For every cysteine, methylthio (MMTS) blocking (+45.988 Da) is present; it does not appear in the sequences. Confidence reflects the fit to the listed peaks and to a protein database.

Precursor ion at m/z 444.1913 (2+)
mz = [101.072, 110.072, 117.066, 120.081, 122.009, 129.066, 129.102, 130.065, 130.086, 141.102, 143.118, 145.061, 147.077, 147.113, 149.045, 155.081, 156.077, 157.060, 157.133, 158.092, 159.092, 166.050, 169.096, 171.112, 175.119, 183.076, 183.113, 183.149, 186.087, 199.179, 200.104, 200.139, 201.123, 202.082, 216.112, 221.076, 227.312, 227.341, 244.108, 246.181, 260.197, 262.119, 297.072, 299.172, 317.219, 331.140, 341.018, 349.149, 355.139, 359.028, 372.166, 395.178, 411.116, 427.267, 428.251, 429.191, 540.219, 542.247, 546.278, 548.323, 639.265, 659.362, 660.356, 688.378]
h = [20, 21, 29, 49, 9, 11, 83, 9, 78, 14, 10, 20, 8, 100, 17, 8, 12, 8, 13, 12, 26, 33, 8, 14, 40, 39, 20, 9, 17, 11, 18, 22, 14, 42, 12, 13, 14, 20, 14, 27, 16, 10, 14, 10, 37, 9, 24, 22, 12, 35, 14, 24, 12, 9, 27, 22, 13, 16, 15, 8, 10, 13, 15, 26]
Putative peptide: GSSNFCVK
Confidence: 99%
Could also be: n/a
PTMs: only the fixed ones | Elemental formula: C36H58N10O12S2 | Backbone bonds with an ion: 5 of 7 | From protein: S-adenosylhomocysteine hydrolase-like protein 1 (AHCYL1, O43865) | Position in protein: 101-108 | Taxon: Homo sapiens | Measured neutral mass: 886.368 Da
Marked peaks: 117.066 [a2]; 120.081 [immonium F]; 129.102 [y1-18]; 130.086 [y1-17]; 145.061 [b2]; 147.113 [y1]; 246.181 [y2]; 331.140 [int SNF-18]; 349.149 [int SNF]; 372.166 [y6(2+)]; 395.178 [y3]; 411.116 [int NFC]; 542.247 [y4]; 639.265 [y5-17]

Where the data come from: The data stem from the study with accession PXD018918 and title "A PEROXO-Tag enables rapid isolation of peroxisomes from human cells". The sample derives from Homo sapiens. The study introduces a peroxisome-targeted 3XHA epitope tag (PEROXO-Tag) and an anti-HA immunoprecipitation workflow for rapid isolation of peroxisomes from HEK293T cells, characterised by proteomics. Sample conditions: strain: HEK293T; material: whole-cell lysate; extract: none (whole-cell digest); pool: Control-PEROXO and HA-PEROXO cells combined, high pH fractionated. Digested with trypsin. The instrument used was Q Exactive HF-X.